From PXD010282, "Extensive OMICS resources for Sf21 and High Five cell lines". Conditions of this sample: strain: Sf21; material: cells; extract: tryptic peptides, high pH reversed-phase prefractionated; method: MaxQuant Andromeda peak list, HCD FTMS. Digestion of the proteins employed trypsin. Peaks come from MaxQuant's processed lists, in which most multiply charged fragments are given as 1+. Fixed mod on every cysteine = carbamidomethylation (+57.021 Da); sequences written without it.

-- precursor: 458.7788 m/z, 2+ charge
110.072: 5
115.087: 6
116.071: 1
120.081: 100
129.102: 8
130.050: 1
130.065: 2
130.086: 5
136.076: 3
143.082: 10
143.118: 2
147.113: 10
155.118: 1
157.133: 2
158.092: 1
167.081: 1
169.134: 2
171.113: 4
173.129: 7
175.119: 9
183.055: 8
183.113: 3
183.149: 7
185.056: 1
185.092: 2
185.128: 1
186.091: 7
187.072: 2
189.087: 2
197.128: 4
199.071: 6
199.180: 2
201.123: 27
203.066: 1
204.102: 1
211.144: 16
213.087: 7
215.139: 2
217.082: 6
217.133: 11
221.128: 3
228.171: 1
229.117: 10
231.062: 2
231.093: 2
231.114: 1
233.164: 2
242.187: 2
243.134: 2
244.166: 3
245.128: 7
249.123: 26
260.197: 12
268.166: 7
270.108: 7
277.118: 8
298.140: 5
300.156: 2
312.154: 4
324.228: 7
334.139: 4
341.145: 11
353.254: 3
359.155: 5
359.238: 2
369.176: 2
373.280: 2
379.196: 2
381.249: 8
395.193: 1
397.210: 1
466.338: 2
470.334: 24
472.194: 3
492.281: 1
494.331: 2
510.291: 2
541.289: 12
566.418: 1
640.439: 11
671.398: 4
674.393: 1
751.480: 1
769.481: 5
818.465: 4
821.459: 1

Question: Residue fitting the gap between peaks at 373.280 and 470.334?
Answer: The match is proline (P): gap 97.054, residue mass 97.053.

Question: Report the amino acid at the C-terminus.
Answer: Lysine, i.e. K.

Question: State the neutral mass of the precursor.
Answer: Multiplying (m/z − 1.00728) by 2 gives a neutral mass of 915.543 Da.

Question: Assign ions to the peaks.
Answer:
- y1, 147.113
- y2, 260.197
- y3, 373.280
- y4, 470.334
- y6, 640.439
- y7, 769.481
- b2, 277.118
- b3, 334.139
- y1-H2O, 129.102
- y1-NH3, 130.086
- y2-H2O, 242.187
- a2, 249.123
- internal GLP, 268.166
- internal EGL, 300.156
- internal LPL, 324.228
- internal GLPL, 381.249
- internal EGLP, 397.210
- imm(F), 120.081

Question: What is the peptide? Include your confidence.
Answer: FEGLPLIK (prob. 0.99)

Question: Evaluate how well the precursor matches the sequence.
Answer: The theoretical value, m/z 458.7788, yields a relative error of +0.1 ppm.

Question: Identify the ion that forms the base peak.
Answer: That peak, m/z 120.081, is imm(F): the immonium ion of phenylalanine.